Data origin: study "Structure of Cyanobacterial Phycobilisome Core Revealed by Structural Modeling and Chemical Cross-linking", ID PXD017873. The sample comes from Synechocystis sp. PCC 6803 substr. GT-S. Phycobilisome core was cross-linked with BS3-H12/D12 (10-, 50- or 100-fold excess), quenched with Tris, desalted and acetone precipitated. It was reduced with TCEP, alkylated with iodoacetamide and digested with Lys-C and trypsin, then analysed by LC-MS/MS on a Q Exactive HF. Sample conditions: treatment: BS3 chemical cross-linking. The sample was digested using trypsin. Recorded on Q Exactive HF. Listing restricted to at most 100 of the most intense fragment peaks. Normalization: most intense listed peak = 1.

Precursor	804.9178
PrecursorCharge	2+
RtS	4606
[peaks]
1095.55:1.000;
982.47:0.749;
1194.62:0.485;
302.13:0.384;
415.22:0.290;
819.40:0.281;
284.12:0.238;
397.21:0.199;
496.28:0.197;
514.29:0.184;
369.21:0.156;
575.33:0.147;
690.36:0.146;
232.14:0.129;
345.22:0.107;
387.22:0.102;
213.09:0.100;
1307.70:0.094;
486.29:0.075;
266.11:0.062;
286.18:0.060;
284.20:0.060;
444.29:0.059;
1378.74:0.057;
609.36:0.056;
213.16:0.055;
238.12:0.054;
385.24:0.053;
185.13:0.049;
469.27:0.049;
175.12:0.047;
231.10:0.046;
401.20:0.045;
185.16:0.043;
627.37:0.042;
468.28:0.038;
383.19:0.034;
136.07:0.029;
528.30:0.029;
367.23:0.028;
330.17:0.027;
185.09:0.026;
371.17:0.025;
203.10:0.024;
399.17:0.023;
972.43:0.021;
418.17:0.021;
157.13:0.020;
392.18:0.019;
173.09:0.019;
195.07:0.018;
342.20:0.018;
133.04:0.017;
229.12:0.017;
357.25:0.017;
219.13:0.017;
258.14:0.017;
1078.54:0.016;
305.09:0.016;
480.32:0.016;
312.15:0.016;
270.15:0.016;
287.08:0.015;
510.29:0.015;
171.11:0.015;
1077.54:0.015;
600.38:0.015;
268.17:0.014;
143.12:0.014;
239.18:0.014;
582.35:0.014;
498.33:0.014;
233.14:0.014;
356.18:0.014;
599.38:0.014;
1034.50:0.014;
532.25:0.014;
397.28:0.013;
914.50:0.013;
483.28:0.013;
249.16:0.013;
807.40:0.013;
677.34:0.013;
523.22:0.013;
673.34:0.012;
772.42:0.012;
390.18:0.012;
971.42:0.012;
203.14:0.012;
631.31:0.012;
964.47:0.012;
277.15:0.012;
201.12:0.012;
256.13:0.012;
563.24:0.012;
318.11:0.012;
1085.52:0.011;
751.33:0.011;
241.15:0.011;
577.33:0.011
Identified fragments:
y1 +R 175.12
y2 +G 232.14
y3 +L 345.22
y4 +V 444.29
y5 +M 575.33
y6 +D 690.36
y7 +E 819.40
y8 +Y 982.47
y9 +L 1095.55
y10 +V 1194.62
y11 +L 1307.70
y12 +A 1378.74
b2 +ET 231.10
b3 +A 302.13
b4 +L 415.22
b5 +V 514.29
b6 +L 627.37
b9 +YED 1034.50
y7-H2O²⁺ 401.20
y9-H2O 1077.54
b2-H2O 213.09
b3-H2O 284.12
b4-H2O 397.21
b5-H2O 496.28
b6-H2O 609.36
b7-H2O 772.42
a2 203.10
a4 387.22
a5 486.29
a6 599.38
int. AL-CO 157.13
int. LG 171.11
int. TA 173.09
int. AL 185.13
int. LV-CO 185.16
int. LV 213.16
int. TAL-H2O 268.17
int. ALV 284.20
int. TAL 286.18
int. TALV 385.24
int. ALVL 397.28
Imm-Y 136.07
y9-H2O+i 1078.54
Call: ETALVLYEDMVLGR 0.99
Modified residues: none; Mass error: -1.1 ppm; Intensity explained: 83%; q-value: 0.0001; Protein match: Pyruvate dehydrogenase E1 component subunit alpha (pdhA, P74490); Residues: 20-33; Taxon: Synechocystis sp.